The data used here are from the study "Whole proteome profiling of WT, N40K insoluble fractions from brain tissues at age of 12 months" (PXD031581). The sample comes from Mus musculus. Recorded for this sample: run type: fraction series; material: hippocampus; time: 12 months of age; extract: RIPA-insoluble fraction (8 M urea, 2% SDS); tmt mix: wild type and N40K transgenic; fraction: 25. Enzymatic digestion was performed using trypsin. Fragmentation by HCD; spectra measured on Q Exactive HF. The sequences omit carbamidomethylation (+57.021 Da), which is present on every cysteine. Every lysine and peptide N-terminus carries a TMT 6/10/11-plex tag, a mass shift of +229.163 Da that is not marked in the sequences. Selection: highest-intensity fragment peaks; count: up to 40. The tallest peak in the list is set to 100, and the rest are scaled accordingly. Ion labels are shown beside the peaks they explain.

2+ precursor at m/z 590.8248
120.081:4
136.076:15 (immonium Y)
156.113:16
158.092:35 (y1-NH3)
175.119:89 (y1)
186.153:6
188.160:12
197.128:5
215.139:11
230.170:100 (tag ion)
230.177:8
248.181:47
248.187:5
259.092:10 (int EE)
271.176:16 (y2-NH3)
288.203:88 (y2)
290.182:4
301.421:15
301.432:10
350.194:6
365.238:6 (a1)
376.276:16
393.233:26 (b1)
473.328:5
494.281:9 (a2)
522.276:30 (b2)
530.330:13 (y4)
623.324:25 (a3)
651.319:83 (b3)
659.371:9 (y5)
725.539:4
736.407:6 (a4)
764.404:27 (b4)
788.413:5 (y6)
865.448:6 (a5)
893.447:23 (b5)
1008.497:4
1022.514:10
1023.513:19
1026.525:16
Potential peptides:
1. YEEIELR	confident
PTMs: only the fixed ones
Formula: C50[13C]4H86N11[15N]O17
Precursor error: +1.0 ppm
Intensity explained: 73%
Protein match: Nicotinamide/nicotinic acid mononucleotide adenylyltransferase 2 (Nmnat2, Q8BNJ3)
Species: Mus musculus